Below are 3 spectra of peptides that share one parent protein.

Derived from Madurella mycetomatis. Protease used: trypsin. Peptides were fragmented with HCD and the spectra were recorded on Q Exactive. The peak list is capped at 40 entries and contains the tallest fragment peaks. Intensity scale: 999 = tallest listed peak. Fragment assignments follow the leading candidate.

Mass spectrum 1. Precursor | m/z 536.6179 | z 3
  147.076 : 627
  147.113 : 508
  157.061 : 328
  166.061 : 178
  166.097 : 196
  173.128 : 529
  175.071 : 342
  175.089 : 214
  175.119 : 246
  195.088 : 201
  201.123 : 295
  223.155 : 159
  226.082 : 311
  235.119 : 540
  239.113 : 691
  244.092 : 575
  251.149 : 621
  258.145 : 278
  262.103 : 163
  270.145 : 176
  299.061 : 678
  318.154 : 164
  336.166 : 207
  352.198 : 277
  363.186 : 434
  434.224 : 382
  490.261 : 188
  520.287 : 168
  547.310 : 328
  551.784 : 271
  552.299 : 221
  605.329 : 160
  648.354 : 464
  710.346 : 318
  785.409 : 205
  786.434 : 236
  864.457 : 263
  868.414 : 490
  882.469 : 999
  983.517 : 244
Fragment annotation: 147.076 -> a2 | 147.113 -> y1 | 157.061 -> b2-H2O | 173.128 -> int(SL-CO) | 175.071 -> b2 | 201.123 -> int(SL) | 223.155 -> int(LH-CO) | 235.119 -> int(PH) | 239.113 -> int(HT) | 244.092 -> b3-H2O | 251.149 -> int(LH) | 258.145 -> y2-H2O | 262.103 -> b3 | 318.154 -> int(HTP-H2O) | 336.166 -> int(HTP) | 352.198 -> int(LHT) | 363.186 -> y3 | 434.224 -> y4 | 520.287 -> int(PHTLA) | 547.310 -> y5 | 551.784 -> y10-H2O++ | 648.354 -> y6 | 785.409 -> y7 | 864.457 -> y8-H2O | 882.469 -> y8 | 983.517 -> y9
Peptide: SSSLLHTPHTLASEK (confidence 0.99)

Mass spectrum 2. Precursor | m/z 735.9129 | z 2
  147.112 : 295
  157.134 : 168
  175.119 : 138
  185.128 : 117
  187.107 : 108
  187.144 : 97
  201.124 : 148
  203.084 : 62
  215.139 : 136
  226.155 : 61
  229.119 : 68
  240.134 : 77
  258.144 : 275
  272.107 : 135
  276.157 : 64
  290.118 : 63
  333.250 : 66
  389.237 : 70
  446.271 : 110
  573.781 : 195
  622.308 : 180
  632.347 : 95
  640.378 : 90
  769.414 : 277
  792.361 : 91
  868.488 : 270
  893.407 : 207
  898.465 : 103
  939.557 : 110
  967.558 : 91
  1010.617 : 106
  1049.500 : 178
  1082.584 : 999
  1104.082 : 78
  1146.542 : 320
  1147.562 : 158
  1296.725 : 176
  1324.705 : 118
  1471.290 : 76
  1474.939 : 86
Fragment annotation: 147.112 -> y1 | 157.134 -> a2 | 185.128 -> b2 | 201.124 -> int(EV-CO) | 229.119 -> int(EV) | 258.144 -> y2-H2O | 276.157 -> y2 | 389.237 -> y3 | 640.378 -> b6 | 769.414 -> b7 | 868.488 -> b8 | 939.557 -> a9 | 967.558 -> b9 | 1082.584 -> b10 | 1324.705 -> b12
Peptide: ALALRDEVVDLEK (confidence 0.99)

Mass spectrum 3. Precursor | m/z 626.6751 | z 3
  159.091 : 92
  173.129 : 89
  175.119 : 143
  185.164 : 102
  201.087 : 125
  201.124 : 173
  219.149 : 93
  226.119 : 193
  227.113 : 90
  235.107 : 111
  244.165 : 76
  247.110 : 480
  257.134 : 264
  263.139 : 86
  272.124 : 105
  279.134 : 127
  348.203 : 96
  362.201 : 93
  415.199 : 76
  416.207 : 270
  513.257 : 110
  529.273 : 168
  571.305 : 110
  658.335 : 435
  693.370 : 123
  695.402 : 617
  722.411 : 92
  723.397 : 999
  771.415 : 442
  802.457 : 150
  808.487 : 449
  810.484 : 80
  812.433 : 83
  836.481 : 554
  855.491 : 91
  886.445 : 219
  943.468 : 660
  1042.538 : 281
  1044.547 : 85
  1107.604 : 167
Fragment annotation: 173.129 -> int(IS-CO) | 201.124 -> int(IS) | 247.110 -> y2 | 257.134 -> b4++ | 272.124 -> int(VGD) | 362.201 -> b6++ | 415.199 -> y4 | 416.207 -> b3 | 513.257 -> b4 | 571.305 -> y5 | 658.335 -> y6 | 695.402 -> a6 | 723.397 -> b6 | 771.415 -> y7 | 808.487 -> a7 | 836.481 -> b7 | 886.445 -> y8 | 943.468 -> y9 | 1042.538 -> y10 | 1107.604 -> b10
Peptide: C(+57.02)VRPPIIVGDISRPAPM (confidence 0.99)

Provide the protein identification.
5-methyltetrahydropteroyltriglutamate--homocysteine S-methyltransferase (MMYC01_210175, A0A175VRB1).

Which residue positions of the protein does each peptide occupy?
SSSLLHTPHTLASEK (330-344), CVRPPIIVGDISRPAPM (526-542), ALALRDEVVDLEK (588-600).

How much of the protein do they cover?
Out of 768 residues, 45; that is 6%.